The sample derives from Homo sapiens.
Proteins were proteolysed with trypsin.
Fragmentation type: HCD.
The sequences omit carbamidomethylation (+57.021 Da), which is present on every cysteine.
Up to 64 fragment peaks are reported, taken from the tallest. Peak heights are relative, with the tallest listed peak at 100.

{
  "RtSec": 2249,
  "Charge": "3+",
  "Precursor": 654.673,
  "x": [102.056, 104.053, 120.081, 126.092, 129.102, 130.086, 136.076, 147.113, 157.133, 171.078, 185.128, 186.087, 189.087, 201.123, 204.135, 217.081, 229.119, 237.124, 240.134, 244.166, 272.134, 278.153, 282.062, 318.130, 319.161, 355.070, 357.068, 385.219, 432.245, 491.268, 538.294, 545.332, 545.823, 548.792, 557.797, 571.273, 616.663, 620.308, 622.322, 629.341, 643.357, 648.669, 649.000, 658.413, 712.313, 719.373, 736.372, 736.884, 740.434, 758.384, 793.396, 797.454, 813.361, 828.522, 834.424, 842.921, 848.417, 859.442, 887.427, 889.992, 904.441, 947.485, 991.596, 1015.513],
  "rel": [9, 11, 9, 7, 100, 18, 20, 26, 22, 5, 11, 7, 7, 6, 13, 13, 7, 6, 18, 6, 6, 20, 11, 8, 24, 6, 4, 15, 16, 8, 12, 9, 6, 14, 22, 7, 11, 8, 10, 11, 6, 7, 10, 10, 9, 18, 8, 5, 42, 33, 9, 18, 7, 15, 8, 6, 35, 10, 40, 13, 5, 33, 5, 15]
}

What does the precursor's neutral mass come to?
Subtract 1.00728 from the m/z and multiply the result by 3: 1960.997 Da.

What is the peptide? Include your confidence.
DRLPFEEKVEVENVMK
Confidence: 99%

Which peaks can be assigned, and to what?
102.056	immonium E
104.053	immonium M
120.081	immonium F
129.102	y1-H2O
130.086	y1-NH3
147.113	y1
201.123	internal VE-CO
229.119	internal VE
272.134	b2
278.153	y2
385.219	b3
491.268	y4
538.294	y9++
548.792	b9-H2O++
557.797	b9++
620.308	y5
622.322	b10++
629.341	b5
648.669	precursor-H2O+++
649.000	precursor-NH3+++
719.373	y6
736.372	b12++
758.384	b6
793.396	b13++
834.424	b14-NH3++
842.921	b14++
848.417	y7
887.427	b7
947.485	y8
1015.513	b8